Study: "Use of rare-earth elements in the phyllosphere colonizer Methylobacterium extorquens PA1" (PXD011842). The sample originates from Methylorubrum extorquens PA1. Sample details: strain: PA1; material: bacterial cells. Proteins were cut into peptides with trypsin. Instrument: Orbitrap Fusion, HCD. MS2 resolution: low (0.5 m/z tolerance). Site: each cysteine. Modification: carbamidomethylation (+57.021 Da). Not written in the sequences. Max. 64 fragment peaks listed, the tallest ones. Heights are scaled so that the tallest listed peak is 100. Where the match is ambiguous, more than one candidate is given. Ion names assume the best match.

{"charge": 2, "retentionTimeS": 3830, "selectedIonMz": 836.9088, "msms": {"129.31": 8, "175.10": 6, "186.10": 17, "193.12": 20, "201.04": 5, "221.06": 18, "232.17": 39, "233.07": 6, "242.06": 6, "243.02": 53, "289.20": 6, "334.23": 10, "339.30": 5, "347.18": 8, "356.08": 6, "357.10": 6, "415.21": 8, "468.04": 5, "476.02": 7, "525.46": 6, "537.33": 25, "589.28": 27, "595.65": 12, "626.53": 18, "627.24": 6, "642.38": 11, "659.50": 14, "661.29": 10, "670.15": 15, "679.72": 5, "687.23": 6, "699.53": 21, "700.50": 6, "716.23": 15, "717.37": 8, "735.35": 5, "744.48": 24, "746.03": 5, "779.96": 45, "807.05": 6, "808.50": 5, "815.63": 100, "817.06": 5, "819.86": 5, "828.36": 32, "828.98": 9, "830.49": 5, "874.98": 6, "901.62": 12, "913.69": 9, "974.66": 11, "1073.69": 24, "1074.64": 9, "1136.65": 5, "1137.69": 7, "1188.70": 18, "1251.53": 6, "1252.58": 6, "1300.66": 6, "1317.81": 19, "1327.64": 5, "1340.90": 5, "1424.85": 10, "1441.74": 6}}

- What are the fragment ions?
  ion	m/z
y1	175.10
y2	232.17
y3	347.18
y5	589.28
y7	830.49
y8	901.62
y10	1073.69
y10++	537.33
y11	1188.70
y12	1317.81
y12++	659.50
y13++	716.23
y14++	744.48
y15++	779.96
b2	186.10
b3	243.02
b4	356.08
b14	1441.74
y6-H2O	699.53
y12-NH3	1300.66
b14-NH3	1424.85
p-H2O++	828.36
y10 isotope	1074.64

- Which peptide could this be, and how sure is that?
  1) (carb)-AAGLEDGDALKLEDGR, 0.85
2) something unlisted, 0.15

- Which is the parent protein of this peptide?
  Urease accessory protein UreE (ureE, A0A1S1P7K5), residues 51 to 66.

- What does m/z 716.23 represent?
  The ion y13++ accounts for m/z 716.23: the last 13 residues (LEDGDALKLEDGR), charge 2+.

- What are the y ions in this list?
  y1, y2, y3, y5, y7, y8, y10, y11, y12, y13, y14 and y15.